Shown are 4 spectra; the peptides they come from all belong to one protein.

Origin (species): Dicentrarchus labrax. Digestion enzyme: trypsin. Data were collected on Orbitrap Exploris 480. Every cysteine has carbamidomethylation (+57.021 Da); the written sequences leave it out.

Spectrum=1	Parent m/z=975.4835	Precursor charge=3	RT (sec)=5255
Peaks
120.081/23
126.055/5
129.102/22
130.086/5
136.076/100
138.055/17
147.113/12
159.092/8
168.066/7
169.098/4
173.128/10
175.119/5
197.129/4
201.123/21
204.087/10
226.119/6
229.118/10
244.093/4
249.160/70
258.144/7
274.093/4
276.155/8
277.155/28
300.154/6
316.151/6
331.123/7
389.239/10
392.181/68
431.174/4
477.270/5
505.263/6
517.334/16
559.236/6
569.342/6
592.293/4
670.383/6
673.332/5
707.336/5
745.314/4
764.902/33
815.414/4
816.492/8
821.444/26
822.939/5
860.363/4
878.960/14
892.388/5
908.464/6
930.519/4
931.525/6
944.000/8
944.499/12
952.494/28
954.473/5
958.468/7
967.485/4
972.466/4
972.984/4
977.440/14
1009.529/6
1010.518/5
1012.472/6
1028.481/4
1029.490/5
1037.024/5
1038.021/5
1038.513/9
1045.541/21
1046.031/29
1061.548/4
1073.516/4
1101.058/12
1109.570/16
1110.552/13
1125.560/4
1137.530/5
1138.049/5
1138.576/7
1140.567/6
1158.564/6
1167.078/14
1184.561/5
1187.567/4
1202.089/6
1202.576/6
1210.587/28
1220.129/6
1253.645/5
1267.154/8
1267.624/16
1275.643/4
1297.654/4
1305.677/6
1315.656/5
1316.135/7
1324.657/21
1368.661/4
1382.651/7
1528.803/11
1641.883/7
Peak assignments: 147.113 (y1), 276.155 (y2), 389.239 (y3), 517.334 (y4), 816.492 (y7), 1528.803 (y14), 764.902 (y14(2+)), 1641.883 (y15), 821.444 (y15(2+)), 878.960 (y16(2+)), 952.494 (y17(2+)), 1045.541 (y18(2+)), 1109.570 (y19(2+)), 1167.078 (y20(2+)), 1210.587 (y21(2+)), 1324.657 (y23(2+)), 277.155 (b2), 392.181 (b3), 505.263 (b4), 592.293 (b5), 707.336 (b6), 129.102 (y1-H2O), 130.086 (y1-NH3), 258.144 (y2-H2O), 1037.024 (y18-NH3(2+)), 1101.058 (y19-NH3(2+)), 1158.564 (y20-NH3(2+)), 1202.089 (y21-NH3(2+)), 1315.656 (y23-H2O(2+)), 1138.049 (b20-H2O(2+)), 1316.135 (b23-H2O(2+)), 249.160 (a2), 477.270 (a4), 169.098 (internal PA), 173.128 (internal LS-CO), 201.123 (internal LS), 226.119 (internal PAG), 229.118 (internal LD), 244.093 (internal DQ), 300.154 (internal DAL), 316.151 (internal DLS), 331.123 (internal SDQ), 120.081 (F immonium), 136.076 (Y immonium), 159.092 (W immonium)
Candidates:
- YLDLSDQWFDLPAGTRDDALDKIEK - very strong

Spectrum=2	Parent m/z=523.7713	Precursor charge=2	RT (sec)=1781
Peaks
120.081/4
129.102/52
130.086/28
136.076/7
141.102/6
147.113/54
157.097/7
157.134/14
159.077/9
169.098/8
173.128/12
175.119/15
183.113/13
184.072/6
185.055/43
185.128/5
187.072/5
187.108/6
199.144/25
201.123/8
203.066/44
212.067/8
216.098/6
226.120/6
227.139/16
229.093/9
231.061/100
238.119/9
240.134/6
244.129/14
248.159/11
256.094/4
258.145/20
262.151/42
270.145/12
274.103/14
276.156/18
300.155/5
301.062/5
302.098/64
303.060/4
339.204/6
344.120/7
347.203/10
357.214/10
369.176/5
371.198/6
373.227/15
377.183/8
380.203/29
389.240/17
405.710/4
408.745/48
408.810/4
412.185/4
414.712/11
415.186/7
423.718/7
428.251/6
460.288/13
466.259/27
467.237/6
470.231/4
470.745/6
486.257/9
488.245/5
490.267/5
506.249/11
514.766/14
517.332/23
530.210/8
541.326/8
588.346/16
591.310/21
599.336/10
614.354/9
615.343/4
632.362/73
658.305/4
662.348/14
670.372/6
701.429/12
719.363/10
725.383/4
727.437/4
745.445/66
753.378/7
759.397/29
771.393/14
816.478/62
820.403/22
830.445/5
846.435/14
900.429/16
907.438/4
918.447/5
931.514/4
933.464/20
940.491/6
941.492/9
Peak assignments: 147.113 (y1), 276.156 (y2), 389.240 (y3), 517.332 (y4), 632.362 (y5), 745.445 (y6), 373.227 (y6(2+)), 816.478 (y7), 408.745 (y7(2+)), 931.514 (y8), 466.259 (y8(2+)), 231.061 (b2), 302.098 (b3), 415.186 (b4), 530.210 (b5), 658.305 (b6), 771.393 (b7), 900.429 (b8), 129.102 (y1-H2O), 130.086 (y1-NH3), 258.145 (y2-H2O), 614.354 (y5-H2O), 727.437 (y6-H2O), 753.378 (b7-H2O), 203.066 (a2), 274.103 (a3), 514.766 (p-H2O(2+)), 157.134 (internal AL-CO), 159.077 (internal DA-CO), 185.128 (internal AL), 187.072 (internal DA), 244.129 (internal DK), 300.155 (internal DAL), 357.214 (internal LDK), 428.251 (internal ALDK), 486.257 (internal DKIE)
Candidates:
- DDALDKIEK - very strong

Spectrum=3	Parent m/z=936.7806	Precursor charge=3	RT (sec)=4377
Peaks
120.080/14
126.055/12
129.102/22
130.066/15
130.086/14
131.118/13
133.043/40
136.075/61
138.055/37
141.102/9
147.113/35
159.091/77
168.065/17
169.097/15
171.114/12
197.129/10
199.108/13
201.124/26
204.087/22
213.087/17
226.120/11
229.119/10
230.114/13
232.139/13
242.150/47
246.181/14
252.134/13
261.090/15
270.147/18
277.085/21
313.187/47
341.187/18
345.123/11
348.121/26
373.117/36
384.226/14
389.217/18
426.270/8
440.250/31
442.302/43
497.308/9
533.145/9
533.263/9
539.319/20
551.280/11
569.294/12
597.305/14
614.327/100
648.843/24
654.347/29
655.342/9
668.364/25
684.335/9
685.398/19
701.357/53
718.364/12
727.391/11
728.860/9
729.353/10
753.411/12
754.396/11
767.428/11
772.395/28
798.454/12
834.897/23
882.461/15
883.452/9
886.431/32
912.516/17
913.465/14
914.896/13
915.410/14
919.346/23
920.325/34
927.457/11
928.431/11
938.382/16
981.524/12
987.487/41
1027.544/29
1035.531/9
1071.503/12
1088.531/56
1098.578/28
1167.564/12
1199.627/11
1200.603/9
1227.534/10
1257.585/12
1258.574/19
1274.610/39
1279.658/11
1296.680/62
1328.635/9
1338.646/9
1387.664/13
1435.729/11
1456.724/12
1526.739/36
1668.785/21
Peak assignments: 147.113 (y1), 389.217 (y3), 614.327 (y5), 701.357 (y6), 772.395 (y7), 886.431 (y8), 987.487 (y9), 1088.531 (y10), 1274.610 (y11), 242.150 (b2), 313.187 (b3), 426.270 (b4), 497.308 (b5), 727.391 (b7), 1258.574 (b12), 129.102 (y1-H2O), 130.086 (y1-NH3), 597.305 (y5-NH3), 684.335 (y6-NH3), 1071.503 (y10-NH3), 1257.585 (y11-NH3), 384.226 (internal QALA), 133.043 (C(cam) immonium), 136.075 (Y immonium), 159.091 (W immonium)
Candidates:
- LQALATEAENGCYLWTTNASPQNQK - very strong
Probably co-isolated: EVPATAVVDVCPDCPTADNLNEPVVK, charge 3, m/z 937.12; its peaks: 229.119 (b2), 246.181 (y2), 442.302 (y4), 569.294 (b6), 668.364 (b7), 767.428 (b8), 882.461 (b9), 912.516 (y8), 981.524 (b10), 1027.544 (y9), 1098.578 (y10), 1199.627 (y11), 1296.680 (y12), 1668.785 (y15)

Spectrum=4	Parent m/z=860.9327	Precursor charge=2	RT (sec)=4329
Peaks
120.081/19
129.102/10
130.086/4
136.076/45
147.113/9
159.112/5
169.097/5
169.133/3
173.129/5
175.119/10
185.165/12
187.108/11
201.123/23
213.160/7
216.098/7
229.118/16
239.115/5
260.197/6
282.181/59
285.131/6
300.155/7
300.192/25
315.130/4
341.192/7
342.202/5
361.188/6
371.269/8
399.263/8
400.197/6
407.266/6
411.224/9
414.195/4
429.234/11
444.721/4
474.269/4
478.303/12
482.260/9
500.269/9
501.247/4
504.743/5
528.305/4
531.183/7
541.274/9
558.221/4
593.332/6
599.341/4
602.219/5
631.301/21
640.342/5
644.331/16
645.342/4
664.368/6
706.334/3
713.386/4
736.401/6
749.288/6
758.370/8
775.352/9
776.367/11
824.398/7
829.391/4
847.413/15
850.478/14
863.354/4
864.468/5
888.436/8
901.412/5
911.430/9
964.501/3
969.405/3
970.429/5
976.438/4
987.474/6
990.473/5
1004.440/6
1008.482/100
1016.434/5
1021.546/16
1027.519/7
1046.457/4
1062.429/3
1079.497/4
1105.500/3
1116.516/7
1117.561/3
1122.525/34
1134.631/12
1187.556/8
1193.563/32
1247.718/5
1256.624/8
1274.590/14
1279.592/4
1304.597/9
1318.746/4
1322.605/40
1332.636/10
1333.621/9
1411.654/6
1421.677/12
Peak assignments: 147.113 (y1), 260.197 (y2), 407.266 (y3), 478.303 (y4), 593.332 (y5), 664.368 (y6), 824.398 (y7), 911.430 (y8), 1008.482 (y9), 504.743 (y9(2+)), 1122.525 (y10), 1193.563 (y11), 1322.605 (y12), 1421.677 (y13), 187.108 (b2), 300.192 (b3), 399.263 (b4), 528.305 (b5), 599.341 (b6), 713.386 (b7), 129.102 (y1-H2O), 130.086 (y1-NH3), 990.473 (y9-H2O), 1105.500 (y10-NH3), 1304.597 (y12-H2O), 169.097 (b2-H2O), 282.181 (b3-H2O), 159.112 (a2), 173.129 (internal SL-CO), 185.165 (internal LV-CO), 201.123 (internal SL), 213.160 (internal LV), 229.118 (internal VE), 300.155 (internal VEA), 315.130 (internal EAN), 342.202 (internal LVE), 414.195 (internal VEAN), 429.234 (internal SLVE), 120.081 (F immonium)
Candidates:
- VSLVEANPSCADAFLK - very strong
Probably co-isolated: HFATFGNLSTNAAILGNPLVAEHGK, charge 3, m/z 860.45; its peaks: 341.192 (y3), 541.274 (y5), 640.342 (y6), 775.352 (b7), 850.478 (y8), 888.436 (b8), 1021.546 (y10), 1134.631 (y11), 1247.718 (y12), 1318.746 (y13), 1332.636 (b13)

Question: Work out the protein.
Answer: Complement C4B (Chido/Rodgers blood group) (LOC127366977, A0A8C4ES51).